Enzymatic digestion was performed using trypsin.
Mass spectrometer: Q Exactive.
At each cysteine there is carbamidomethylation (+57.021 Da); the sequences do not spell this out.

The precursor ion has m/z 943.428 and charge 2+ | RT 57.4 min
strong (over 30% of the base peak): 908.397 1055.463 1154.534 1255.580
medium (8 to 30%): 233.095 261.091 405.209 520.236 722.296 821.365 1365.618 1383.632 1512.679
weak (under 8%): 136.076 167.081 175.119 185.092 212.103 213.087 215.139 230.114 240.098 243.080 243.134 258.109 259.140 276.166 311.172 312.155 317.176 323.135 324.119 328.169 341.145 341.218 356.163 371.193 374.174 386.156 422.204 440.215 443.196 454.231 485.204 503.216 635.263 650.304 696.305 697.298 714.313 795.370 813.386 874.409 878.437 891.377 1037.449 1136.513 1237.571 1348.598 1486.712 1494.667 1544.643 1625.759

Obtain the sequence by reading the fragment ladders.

The uncharged mass of the precursor at m/z 943.428 (2+) is 1884.841 Da.

y series, C-terminal end first, starting from the mass of water plus a proton (19.018):
y1 175.119: +156.101 = R
y2 276.166: +101.047 = T
y3 405.209: +129.043 = E
y4 520.236: +115.027 = D
y5 635.263: +115.027 = D
y6 722.296: +87.033 = S
y7 821.365: +99.069 = V
y8 908.397: +87.032 = S
y9 1055.463: +147.066 = F
y10 1154.534: +99.071 = V
y11 1255.580: +101.046 = T
y12 1383.632: +128.052 = Q
y13 1512.679: +129.047 = E
y14 1625.759: +113.080 = L/I
The gap from the last y ion to the whole peptide (MH+) is 260.09, which corresponds to possibly E + M

b-ion ladder, read starting at the N-terminus, from a single proton (1.007):
b2 261.091: +260.084 = possibly E + M
b3 374.174: +113.083 = L/I
b4 503.216: +129.042 = E

These singly charged ions give only part of the sequence: {260.084}LEQTVFSVSDDETR. Mass does not tell L from I, so L stands for either.

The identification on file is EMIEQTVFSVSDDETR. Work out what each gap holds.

The gap of 260.084 is EM, calculated 260.083.
The whole peptide comes to 1884.841 Da, against 1884.841 measured.

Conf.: high, 99%
Fragment annotation:
175.119,y1
212.103,QT-H2O internal
215.139,IE-CO internal
230.114,QT internal
233.095,a2
240.098,EQ-H2O internal
243.080,b2-H2O
243.134,IE internal
258.109,EQ internal
259.140,y2-NH3
261.091,b2
276.166,y2
356.163,b3-H2O
371.193,IEQ internal
374.174,b3
405.209,y3
485.204,b4-H2O
503.216,b4
520.236,y4
635.263,y5
714.313,b6-H2O
722.296,y6
813.386,y14++
821.365,y7
891.377,y8-NH3
908.397,y8
1037.449,y9-H2O
1055.463,y9
1136.513,y10-H2O
1154.534,y10
1237.571,y11-H2O
1255.580,y11
1348.598,b12-H2O
1365.618,y12-H2O
1383.632,y12
1494.667,y13-H2O
1512.679,y13
1625.759,y14